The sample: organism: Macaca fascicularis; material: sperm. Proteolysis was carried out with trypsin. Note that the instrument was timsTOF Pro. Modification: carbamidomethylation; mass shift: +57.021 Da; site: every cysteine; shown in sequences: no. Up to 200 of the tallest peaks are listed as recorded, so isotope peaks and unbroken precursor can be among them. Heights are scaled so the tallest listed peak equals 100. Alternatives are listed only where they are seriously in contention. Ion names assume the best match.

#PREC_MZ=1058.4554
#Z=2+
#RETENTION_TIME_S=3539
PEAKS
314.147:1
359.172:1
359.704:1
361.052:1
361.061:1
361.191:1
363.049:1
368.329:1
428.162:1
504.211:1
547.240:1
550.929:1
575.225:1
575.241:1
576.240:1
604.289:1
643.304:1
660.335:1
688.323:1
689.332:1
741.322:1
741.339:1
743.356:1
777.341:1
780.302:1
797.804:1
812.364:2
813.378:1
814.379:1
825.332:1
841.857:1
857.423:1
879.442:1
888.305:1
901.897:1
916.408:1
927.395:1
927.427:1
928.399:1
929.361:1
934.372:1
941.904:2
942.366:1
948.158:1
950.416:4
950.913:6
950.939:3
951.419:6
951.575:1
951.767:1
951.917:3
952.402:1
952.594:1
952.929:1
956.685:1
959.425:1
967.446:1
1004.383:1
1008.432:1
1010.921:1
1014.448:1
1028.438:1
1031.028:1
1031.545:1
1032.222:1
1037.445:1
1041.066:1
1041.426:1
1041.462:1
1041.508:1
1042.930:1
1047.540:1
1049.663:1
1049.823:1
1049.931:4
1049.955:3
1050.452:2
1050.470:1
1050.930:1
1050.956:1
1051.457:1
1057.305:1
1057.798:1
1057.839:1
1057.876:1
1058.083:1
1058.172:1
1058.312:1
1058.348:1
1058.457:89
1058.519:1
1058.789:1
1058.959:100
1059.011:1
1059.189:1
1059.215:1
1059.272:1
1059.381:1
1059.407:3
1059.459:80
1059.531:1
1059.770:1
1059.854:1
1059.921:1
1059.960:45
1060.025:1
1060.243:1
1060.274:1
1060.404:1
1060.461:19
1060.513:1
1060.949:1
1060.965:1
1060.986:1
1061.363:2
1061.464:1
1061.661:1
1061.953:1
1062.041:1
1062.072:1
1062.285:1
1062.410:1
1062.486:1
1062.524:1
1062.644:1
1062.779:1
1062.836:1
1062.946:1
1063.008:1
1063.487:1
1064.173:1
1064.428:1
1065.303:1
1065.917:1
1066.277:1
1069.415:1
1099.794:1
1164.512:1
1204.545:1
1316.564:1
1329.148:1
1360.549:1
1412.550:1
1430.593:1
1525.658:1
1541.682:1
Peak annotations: 1058.959 = p²⁺ M+1, 1058.457 = p²⁺, 951.419 = y(15)²⁺ M+2, 950.913 = y(15)²⁺ M+1, 950.416 = y(15)²⁺, 1049.955 = p-NH3²⁺, 951.917 = y(15)²⁺ M+3, 941.904 = y(15)-NH3²⁺, 1050.452 = p-NH3²⁺ M+1, 812.364 = y(6), 927.395 = y(7), 741.339 = y(5), 361.191 = y(2), 1050.956 = p-NH3²⁺ M+2, 1051.457 = p-NH3²⁺ M+3, 916.408 = b(8), 1541.682 = y(12), 901.897 = y(14)²⁺, 604.289 = y(4), 688.323 = b(6), 575.241 = b(5), 928.399 = y(7) M+1, 576.240 = b(5) M+1
Candidates, best first: {"TDPNFINNCLDAHNEWR": "secure"}
Error: -12.6 ppm; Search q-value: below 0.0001; Precursor neutral mass: 2114.896 Da; Cleavage: one end was not made by the enzyme